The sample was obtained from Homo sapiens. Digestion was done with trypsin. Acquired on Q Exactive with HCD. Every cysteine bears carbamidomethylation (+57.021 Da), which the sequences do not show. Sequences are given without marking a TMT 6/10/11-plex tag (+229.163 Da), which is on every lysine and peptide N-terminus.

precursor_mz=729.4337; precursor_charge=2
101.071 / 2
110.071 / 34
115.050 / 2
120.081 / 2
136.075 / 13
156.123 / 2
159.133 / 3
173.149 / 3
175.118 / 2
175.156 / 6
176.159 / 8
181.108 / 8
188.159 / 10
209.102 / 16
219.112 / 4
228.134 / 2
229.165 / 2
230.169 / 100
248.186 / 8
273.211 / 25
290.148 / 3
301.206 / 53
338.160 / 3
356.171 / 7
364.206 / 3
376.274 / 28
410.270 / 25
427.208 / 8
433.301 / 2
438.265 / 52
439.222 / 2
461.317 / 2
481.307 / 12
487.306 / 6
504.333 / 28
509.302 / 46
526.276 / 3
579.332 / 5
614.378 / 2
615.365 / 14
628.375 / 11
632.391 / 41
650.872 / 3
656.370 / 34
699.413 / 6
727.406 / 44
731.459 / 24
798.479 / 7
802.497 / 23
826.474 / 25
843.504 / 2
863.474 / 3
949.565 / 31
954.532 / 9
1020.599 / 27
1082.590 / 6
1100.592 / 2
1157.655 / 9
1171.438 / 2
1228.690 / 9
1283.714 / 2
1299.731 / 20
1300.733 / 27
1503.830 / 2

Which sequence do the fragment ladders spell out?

At charge 2+, a precursor m/z of 729.4337 gives a neutral mass of 1456.853 Da.

y series, read from the C-terminus, starting from water plus a proton (19.018):
y1 376.274: +357.256 = K(+229.16)
y2 504.333: +128.059 = Q
y3 632.391: +128.058 = Q
y4 731.459: +99.068 = V
y5 802.497: +71.038 = A
y6 949.565: +147.068 = F
y7 1020.599: +71.034 = A
y8 1157.655: +137.056 = H
Interval from the last y ion to the full peptide (MH+): 300.21 = A with the terminal +229.16

b series, reading in from the N-terminus, initial value a proton (1.007):
b1 301.206: +300.199 = A with the terminal +229.16
b2 438.265: +137.059 = H
b3 509.302: +71.037 = A
b4 656.370: +147.068 = F
b5 727.406: +71.036 = A
b6 826.474: +99.068 = V
b7 954.532: +128.058 = Q
b8 1082.590: +128.058 = Q
From the last b ion up to MH+ less water: 357.26 = K(+229.16)

Sequence matched: AHAFAVQQK (theoretical mass 1456.856 Da).

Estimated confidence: almost certain
Peaks accounted for:
101.071	Q immonium
110.071	H immonium
120.081	F immonium
181.108	int. HA-CO
209.102	int. HA
219.112	int. AF
228.134	int. VQ
230.169	cleaved tag
273.211	a1
290.148	int. AFA
301.206	b1
356.171	int. HAF
364.206	b5²⁺
376.274	y1
410.270	a2
427.208	int. HAFA
438.265	b2
481.307	a3
487.306	y2-NH3
504.333	y2
509.302	b3
579.332	y8²⁺
614.378	y3-H2O
615.365	y3-NH3
628.375	a4
632.391	y3
656.370	b4
699.413	a5
727.406	b5
731.459	y4
798.479	a6
802.497	y5
826.474	b6
949.565	y6
954.532	b7
1020.599	y7
1082.590	b8
1157.655	y8